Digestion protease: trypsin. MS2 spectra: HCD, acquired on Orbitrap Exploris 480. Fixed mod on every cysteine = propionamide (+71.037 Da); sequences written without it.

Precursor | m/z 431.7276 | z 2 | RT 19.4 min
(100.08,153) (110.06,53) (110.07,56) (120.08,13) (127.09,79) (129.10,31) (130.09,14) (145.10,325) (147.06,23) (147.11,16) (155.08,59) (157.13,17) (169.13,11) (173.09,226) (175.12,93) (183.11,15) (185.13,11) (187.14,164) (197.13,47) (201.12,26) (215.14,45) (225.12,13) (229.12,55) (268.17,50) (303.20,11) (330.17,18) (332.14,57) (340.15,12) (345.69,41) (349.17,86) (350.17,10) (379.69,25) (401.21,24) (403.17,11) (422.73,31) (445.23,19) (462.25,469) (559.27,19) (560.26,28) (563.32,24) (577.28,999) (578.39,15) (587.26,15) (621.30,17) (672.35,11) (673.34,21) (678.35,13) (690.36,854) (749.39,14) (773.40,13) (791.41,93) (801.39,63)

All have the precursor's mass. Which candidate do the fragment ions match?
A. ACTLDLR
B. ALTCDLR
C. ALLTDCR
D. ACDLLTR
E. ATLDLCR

Choice E (ATLDLCR). Counting the matched b and y ions gives 2 for A, 4 for B, 4 for C, 2 for D and 9 for E.

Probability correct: 99%
Peak identities: 145.10 = a2; 155.08 = b2-H2O; 173.09 = b2; 175.12 = y1; 187.14 = internal-TL-CO; 197.13 = internal-TL-H2O; 201.12 = internal-LD-CO; 215.14 = internal-TL; 229.12 = internal-LD; 268.17 = b3-H2O; 330.17 = internal-TLD; 332.14 = y2-NH3; 345.69 = y5(2+); 349.17 = y2; 401.21 = b4; 403.17 = internal-DLC; 422.73 = precursor-H2O(2+); 445.23 = y3-NH3; 462.25 = y3; 559.27 = y4-H2O; 560.26 = y4-NH3; 577.28 = y4; 672.35 = y5-H2O; 673.34 = y5-NH3; 690.36 = y5; 773.40 = y6-H2O; 791.41 = y6